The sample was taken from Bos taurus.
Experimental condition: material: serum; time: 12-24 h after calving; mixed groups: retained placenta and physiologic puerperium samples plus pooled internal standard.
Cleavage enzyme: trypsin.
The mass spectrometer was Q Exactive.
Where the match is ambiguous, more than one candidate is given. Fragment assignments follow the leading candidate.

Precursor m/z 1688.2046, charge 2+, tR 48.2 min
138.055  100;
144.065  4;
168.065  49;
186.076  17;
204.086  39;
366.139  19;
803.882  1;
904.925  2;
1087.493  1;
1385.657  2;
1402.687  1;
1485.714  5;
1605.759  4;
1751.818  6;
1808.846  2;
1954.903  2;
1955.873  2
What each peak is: none
Putative IDs: unassigned
Neutral mass: 3374.395 Da